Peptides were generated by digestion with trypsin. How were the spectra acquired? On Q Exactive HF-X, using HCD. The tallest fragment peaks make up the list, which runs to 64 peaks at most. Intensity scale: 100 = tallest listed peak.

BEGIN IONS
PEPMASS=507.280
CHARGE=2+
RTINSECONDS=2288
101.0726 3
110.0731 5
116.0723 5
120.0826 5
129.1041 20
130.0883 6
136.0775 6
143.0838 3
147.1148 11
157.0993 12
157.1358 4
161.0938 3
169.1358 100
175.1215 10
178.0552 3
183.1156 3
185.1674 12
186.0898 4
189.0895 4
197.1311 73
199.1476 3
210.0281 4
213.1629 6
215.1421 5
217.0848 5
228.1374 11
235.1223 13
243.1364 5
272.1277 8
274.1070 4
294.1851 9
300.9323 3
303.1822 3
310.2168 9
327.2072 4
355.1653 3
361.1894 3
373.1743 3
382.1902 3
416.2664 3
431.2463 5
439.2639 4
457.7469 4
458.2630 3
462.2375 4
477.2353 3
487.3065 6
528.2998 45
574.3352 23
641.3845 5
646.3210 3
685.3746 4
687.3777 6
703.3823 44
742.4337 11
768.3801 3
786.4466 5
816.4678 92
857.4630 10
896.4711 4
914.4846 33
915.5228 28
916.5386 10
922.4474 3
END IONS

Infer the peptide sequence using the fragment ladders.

With m/z 507.280 and charge 2+, the precursor has a neutral mass of 1012.545 Da.

Reading the y ions from the C-terminus, with water plus a proton (19.018) as the start:
y1 147.1148: +128.0970 = K
y2 294.1851: +147.0703 = F
y3 431.2463: +137.0612 = H
y4 528.2998: +97.0535 = P
y5 641.3845: +113.0847 = L/I
y6 742.4337: +101.0492 = T
y7 857.4630: +115.0293 = D
y8 914.4846: +57.0216 = G
MH+ minus the last y ion: 99.07 = V

The b series goes from the N-terminus, and its starting value is a proton (1.007):
b 157.0993: +156.0920 = a gap (could be R, or G + V, in either order)
b 272.1277: +115.0284 = D
b 373.1743: +101.0466 = T

Assigned peptide VGDTLPHFK, theoretical mass 1012.534 Da. The steps do not tell L from I, so the letters chosen there are not shown by the ladders.

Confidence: firm
Identified fragments: {"y1 +K": 147.1148, "y2 +F": 294.1851, "y3 +H": 431.2463, "y4 +P": 528.2998, "y5 +L": 641.3845, "y6 +T": 742.4337, "y7 +D": 857.4630, "y8 +G": 914.4846, "y8^2": 457.7469, "b2 +VG": 157.0993, "b3 +D": 272.1277, "b4 +T": 373.1743, "y1-17": 130.0883, "y8-18": 896.4711, "b4-18": 355.1653, "a2": 129.1041, "internal-GDT": 274.1070, "internal-PHF": 382.1902, "immonium H": 110.0731, "immonium F": 120.0826}
Looks chimeric with: PVIESAIQR (2+), giving y1 175.1215, b2 197.1311, y2 303.1822, b3 310.2168, y3 416.2664, b4 439.2639, y4 487.3065, y5 574.3352, y6 703.3823, y7 816.4678